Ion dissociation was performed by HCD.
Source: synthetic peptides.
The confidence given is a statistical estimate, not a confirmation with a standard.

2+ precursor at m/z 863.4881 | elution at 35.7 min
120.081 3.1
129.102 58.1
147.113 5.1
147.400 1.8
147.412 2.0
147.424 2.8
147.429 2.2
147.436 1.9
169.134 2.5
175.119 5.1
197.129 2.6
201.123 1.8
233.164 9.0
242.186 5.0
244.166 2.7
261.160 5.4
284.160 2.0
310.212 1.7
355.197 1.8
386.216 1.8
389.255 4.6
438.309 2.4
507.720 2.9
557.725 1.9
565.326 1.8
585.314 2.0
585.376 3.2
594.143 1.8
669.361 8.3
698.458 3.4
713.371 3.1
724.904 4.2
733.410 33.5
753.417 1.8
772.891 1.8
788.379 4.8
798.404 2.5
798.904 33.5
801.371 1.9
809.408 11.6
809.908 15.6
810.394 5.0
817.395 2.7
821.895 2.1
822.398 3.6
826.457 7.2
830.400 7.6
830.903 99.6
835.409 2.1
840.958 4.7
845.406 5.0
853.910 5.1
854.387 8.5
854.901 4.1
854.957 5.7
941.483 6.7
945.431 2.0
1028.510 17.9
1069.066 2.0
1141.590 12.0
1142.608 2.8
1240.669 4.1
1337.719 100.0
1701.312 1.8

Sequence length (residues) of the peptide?
Residues: 16.

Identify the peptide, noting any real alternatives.
FLKPVISDIQAQGPGR
Confidence in the match: very strong

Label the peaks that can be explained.
175.119 [y1] | 386.216 [y4] | 585.314 [y6] | 713.371 [y7] | 826.457 [y8] | 941.483 [y9] | 1028.510 [y10] | 1141.590 [y11] | 1240.669 [y12] | 1337.719 [y13] | 669.361 [y13++] | 733.410 [y14++] | 261.160 [b2] | 389.255 [b3] | 585.376 [b5] | 698.458 [b6] | 724.904 [y14-NH3++] | 233.164 [a2] | 169.134 [internal PV-CO] | 197.129 [internal PV] | 201.123 [internal IS] | 242.186 [internal LK] | 310.212 [internal PVI] | 438.309 [internal LKPV] | 120.081 [imm. F]

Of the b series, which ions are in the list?
b2, b3, b5 and b6.